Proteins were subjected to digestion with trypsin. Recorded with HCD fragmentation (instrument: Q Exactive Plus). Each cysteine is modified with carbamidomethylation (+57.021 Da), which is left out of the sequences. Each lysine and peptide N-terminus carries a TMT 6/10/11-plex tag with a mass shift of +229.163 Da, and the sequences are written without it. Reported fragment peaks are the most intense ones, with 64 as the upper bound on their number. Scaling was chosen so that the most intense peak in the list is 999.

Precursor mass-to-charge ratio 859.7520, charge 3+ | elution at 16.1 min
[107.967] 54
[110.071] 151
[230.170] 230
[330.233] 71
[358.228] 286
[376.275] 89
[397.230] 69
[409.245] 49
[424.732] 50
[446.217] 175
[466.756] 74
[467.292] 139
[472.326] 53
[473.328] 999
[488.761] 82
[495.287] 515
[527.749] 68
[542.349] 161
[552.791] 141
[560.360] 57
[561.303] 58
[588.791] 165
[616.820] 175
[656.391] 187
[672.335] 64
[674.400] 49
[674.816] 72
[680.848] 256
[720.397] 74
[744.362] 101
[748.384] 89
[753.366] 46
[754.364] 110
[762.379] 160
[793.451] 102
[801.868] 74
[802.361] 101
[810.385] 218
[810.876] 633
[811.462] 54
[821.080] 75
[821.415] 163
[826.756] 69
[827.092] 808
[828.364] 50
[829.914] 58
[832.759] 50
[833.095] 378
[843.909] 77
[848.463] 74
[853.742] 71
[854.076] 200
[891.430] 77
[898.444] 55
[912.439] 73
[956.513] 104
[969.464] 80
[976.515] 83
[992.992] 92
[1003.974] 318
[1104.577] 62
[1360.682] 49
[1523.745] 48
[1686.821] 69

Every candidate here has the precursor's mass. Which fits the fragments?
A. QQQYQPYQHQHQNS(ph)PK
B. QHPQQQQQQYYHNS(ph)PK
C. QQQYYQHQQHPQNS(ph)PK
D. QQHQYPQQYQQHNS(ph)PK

Choice B (QHPQQQQQQYYHNS(ph)PK). b and y ions matched in the spectrum: 6 for A, 24 for B, 6 for C and 10 for D.

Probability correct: 0.99
Annotated peaks:
  110.071 imm. H
  230.170 intact tag
  330.233 a1
  358.228 b1
  376.275 y1
  397.230 y5-H3PO4 2+
  424.732 b5 2+
  446.217 y5 2+
  467.292 a2
  473.328 y2
  488.761 b6 2+
  495.287 b2
  527.749 y6 2+
  542.349 y3-H3PO4
  552.791 b7 2+
  616.820 b8 2+
  656.391 y4-H3PO4
  672.335 b9-NH3 2+
  680.848 b9 2+
  720.397 b4
  754.364 y4
  762.379 b10 2+
  793.451 y5-H3PO4
  827.092 prec-H3PO4 3+
  843.909 b11 2+
  848.463 b5
  853.742 prec-H2O 3+
  854.076 prec-NH3 3+
  891.430 y5
  912.439 b12 2+
  956.513 y6-H3PO4
  969.464 b13 2+
  976.515 b6
  992.992 y14-H3PO4 2+
  1003.974 b14-H3PO4 2+
  1104.577 b7
  1360.682 b9
  1523.745 b10
  1686.821 b11